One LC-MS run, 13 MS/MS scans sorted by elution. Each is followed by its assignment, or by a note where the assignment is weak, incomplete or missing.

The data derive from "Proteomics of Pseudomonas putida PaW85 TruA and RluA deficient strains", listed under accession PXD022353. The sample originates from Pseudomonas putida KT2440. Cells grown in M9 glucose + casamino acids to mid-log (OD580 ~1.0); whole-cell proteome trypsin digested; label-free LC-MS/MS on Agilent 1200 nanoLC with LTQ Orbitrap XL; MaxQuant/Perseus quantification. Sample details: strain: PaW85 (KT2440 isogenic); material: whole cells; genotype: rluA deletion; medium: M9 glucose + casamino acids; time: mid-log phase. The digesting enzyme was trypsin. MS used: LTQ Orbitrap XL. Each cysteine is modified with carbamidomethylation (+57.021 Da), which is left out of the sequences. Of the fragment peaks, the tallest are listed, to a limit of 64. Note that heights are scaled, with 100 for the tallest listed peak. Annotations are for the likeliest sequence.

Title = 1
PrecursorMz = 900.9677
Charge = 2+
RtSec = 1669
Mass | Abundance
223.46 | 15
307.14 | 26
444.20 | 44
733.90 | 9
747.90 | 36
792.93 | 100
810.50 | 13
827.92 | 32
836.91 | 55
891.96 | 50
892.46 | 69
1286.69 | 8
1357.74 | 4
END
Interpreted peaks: 307.14 [y2], 444.20 [y3], 747.90 [b13++], 792.93 [y13++], 810.50 [b7], 827.92 [b14++], 891.96 [prec-H2O++], 892.46 [prec-NH3++], 1286.69 [b11], 1357.74 [b12]
Hits:
1. SEPVKLRPHNQAHCK	probable, 90%
Molecular formula: C76H125N27O22S
Source protein: DNA-binding transcriptional dual regulator (fnrA, Q88F34)
Protein positions: 2-16

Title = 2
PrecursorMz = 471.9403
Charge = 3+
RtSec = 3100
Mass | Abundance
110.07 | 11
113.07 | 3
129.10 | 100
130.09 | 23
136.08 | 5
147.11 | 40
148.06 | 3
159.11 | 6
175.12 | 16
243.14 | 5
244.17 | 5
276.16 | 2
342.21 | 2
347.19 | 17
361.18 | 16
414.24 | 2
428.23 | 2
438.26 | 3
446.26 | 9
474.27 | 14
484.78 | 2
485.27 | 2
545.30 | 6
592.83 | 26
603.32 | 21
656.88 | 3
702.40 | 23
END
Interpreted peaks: 129.10 [y1-H2O], 130.09 [y1-NH3], 147.11 [y1], 276.16 [y2], 347.19 [y3], 428.23 [b8++], 438.26 [y12+++], 446.26 [y4], 484.78 [b9++], 592.83 [y11++], 656.88 [y12++]
Hits:
1. TKDRAPSVLVAEK	secure, 99%
Molecular formula: C61H108N18O20
Source protein: Lipopolysaccharide export system permease protein LptF (PP_0982, Q88P71)
Protein positions: 186-198

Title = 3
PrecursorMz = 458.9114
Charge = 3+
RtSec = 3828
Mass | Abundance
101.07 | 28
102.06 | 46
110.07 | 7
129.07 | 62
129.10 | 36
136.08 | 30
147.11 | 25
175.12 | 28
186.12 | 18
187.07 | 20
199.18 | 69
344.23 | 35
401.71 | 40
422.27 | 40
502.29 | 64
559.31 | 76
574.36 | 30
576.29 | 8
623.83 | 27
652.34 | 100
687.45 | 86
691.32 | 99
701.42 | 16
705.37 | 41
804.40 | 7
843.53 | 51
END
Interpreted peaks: 101.07 [a2], 102.06 [imm. E], 129.07 [b2], 129.10 [y1-H2O], 147.11 [y1], 187.07 [internal GE], 344.23 [y6++], 422.27 [y8++], 502.29 [y9++], 559.31 [y10++], 574.36 [y5], 623.83 [y11++], 652.34 [y12++], 687.45 [y6], 843.53 [y8]
Hits:
1. AGENCGVLLRGTK	secure, 99%
Molecular formula: C56H99N19O19S

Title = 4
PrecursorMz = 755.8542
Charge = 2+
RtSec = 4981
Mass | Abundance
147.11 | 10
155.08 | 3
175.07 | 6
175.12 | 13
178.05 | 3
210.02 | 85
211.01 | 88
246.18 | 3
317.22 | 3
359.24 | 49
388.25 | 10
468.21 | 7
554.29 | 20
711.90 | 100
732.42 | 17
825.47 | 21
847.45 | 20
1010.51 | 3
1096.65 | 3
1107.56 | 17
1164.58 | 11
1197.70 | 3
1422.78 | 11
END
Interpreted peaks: 147.11 [y1], 175.07 [b2], 246.18 [y2], 317.22 [y3], 388.25 [y4], 554.29 [y11++], 732.42 [y8], 847.45 [y9], 1010.51 [y10], 1107.56 [y11], 1164.58 [y12]
Hits:
1. SSGDGPYDSSAVAAVK	secure, 99%
Molecular formula: C63H99N17O26
Source protein: Colicin S4 and filamentous phage transport system (tolA, Q88NI6)
Protein positions: 324-339

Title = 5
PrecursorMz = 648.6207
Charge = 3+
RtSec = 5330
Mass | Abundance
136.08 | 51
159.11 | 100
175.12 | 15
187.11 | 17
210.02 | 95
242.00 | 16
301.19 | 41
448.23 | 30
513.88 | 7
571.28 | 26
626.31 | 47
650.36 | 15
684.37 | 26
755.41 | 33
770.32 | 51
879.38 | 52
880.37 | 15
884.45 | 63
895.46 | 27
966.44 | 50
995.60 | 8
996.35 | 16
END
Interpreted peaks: 159.11 [a2], 175.12 [y1], 187.11 [b2], 770.32 [y12++], 879.38 [y14++], 996.35 [y7]
Hits:
1. SVFAHGVHLCDEECQR	probable, 90%
Molecular formula: C80H122N26O27S2
Source protein: Guanine deaminase (guaD, Q88F18)
Protein positions: 268-283

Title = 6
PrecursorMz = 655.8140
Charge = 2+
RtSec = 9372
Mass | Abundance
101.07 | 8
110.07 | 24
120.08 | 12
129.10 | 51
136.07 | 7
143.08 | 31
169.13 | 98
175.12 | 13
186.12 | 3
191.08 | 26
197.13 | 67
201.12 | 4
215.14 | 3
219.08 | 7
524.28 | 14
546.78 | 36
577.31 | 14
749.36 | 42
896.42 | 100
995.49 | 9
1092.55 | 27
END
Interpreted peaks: 120.08 [imm. F], 169.13 [internal PV-CO], 175.12 [y1], 191.08 [a2], 197.13 [internal PV], 219.08 [b2], 546.78 [y10++], 577.31 [y5], 749.36 [y7], 896.42 [y8], 995.49 [y9], 1092.55 [y10]
Hits:
1. SMPVFGDSFPAR	secure, 99%
Molecular formula: C59H87N15O17S
Source protein: Flagellar basal-body rod protein FlgF (flgF, Q88ER7)
Protein positions: 43-54

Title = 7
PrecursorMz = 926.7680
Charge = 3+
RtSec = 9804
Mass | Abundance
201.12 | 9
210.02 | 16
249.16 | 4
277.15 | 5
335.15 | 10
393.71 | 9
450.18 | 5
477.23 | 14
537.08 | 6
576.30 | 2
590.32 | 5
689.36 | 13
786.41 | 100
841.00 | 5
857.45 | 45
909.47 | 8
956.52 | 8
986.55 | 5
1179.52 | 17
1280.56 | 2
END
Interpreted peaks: 249.16 [a2], 277.15 [b2], 393.71 [y8++], 477.23 [b4], 590.32 [b5], 689.36 [y7], 786.41 [y8], 857.45 [y9], 909.47 [b8], 956.52 [y10]
Hits:
1. IYAEIVGYGATSDGYDM[Oxidation]VAPSGEGAIR	probable, 90%
Molecular formula: C121H184N30O43S
Source protein: 3-oxoacyl-[acyl-carrier-protein] synthase 1 (fabB, Q88FC3)
Protein positions: 251-277

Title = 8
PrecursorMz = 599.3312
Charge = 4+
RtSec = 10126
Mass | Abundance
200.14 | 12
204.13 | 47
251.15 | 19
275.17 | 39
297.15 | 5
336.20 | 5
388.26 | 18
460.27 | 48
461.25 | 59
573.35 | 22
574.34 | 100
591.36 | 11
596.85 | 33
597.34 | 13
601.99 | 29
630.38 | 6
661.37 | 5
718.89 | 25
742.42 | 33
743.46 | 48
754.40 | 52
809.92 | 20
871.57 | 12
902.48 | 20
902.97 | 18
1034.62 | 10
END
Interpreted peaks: 200.14 [a2], 204.13 [y2], 251.15 [internal IH], 275.17 [y3], 297.15 [internal PAQ], 336.20 [b6-NH3++], 388.26 [y4], 460.27 [b4-H2O], 461.25 [b4-NH3], 573.35 [b5-H2O], 574.34 [b5-NH3], 591.36 [b5], 596.85 [y11++], 601.99 [y17+++], 630.38 [y6], 661.37 [y12++], 718.89 [y13++], 742.42 [b7-NH3], 743.46 [y7], 754.40 [y14++], 809.92 [y15-NH3++], 871.57 [y8], 902.48 [y17++], 1034.62 [y9]
Hits:
1. QVIHLPAQADESAYKLEILAGK	secure, 99%
Molecular formula: C108H176N28O33
Source protein: Ecotin (eco, Q88IC7)
Protein positions: 41-62

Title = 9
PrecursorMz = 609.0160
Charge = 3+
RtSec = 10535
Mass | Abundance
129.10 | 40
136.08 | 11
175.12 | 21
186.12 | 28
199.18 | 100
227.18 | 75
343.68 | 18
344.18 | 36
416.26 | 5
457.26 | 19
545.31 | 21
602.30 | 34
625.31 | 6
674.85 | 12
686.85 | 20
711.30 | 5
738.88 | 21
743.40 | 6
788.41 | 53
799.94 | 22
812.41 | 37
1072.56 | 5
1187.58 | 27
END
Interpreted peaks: 175.12 [y1], 186.12 [internal GK], 199.18 [a2], 227.18 [b2], 416.26 [y3], 545.31 [y4], 686.85 [y12++], 743.40 [y13++], 788.41 [y6], 799.94 [y14++], 1072.56 [y9], 1187.58 [y10]
Hits:
1. ILLLGKDGQVGWELQR	secure, 99%
Molecular formula: C83H137N23O23

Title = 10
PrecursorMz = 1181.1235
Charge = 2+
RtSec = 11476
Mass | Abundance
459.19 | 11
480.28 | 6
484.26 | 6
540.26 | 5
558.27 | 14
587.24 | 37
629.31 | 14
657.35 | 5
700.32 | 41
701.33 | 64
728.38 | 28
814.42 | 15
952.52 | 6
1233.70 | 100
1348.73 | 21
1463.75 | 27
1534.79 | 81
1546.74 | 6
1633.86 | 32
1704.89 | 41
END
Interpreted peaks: 484.26 [y4], 540.26 [b5-H2O], 558.27 [b5], 657.35 [b6], 728.38 [b7], 952.52 [y9], 1233.70 [y12], 1348.73 [y13], 1463.75 [y14], 1534.79 [y15], 1633.86 [y16], 1704.89 [y17]
Hits:
1. VSELEVAVADDPLAGQLGIAHTR	probable, 90%
Molecular formula: C102H169N29O35
Source protein: Glutamine--fructose-6-phosphate aminotransferase [isomerizing] (glmS, Q88BX8)
Protein positions: 52-74

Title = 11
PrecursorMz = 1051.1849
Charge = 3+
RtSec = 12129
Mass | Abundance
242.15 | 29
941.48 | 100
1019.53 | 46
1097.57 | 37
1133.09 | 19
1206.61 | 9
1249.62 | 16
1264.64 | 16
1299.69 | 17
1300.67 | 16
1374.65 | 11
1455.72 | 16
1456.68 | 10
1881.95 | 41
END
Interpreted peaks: 242.15 [b2], 941.48 [y18++], 1019.53 [y20++], 1097.57 [y22++], 1133.09 [y23++], 1206.61 [y24++], 1455.72 [y28++], 1881.95 [y18]
Hits:
1. LQYGYDFAGVGVPGLSTSLSYSRGEADLTK	uncertain, 60%

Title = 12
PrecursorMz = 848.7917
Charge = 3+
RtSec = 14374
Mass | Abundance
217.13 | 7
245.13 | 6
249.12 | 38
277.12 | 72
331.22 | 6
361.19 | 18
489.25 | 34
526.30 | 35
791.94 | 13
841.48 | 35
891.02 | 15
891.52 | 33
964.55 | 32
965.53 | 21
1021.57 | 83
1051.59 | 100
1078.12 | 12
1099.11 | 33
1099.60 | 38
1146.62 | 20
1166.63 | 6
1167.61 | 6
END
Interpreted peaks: 249.12 [a2], 277.12 [b2], 361.19 [y3], 526.30 [y10++], 965.53 [y18++], 1051.59 [y10], 1099.11 [y21++], 1166.63 [y11]
Hits:
1. FEAPGLAIDLTHIDPPALQALADR	probable, 90%
Molecular formula: C115H182N30O35
Source protein: Chromosome partitioning protein ParA (PP_0693, Q88Q05)
Protein positions: 459-482

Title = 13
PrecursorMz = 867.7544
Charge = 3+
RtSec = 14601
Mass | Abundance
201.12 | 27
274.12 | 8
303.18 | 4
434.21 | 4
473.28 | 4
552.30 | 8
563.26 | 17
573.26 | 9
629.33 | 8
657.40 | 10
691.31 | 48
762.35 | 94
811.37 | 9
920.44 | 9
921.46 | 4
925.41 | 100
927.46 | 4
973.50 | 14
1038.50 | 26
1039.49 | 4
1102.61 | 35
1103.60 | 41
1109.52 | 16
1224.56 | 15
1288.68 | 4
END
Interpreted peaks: 201.12 [internal LS], 274.12 [b3-H2O], 303.18 [y2], 434.21 [y3], 563.26 [y4], 573.26 [internal PVNFD], 629.33 [internal PALM[Oxidation]LS], 691.31 [y5], 762.35 [y6], 920.44 [b9], 925.41 [y7], 1038.50 [y8], 1109.52 [y9], 1224.56 [y10]
Hits:
1. GSFPALM[Oxidation]LSPVNFDALYAQEMQR	probable, 90%
Molecular formula: C116H177N29O35S2
Source protein: Protein-export protein SecB (secB, Q88CX7)
Protein positions: 128-150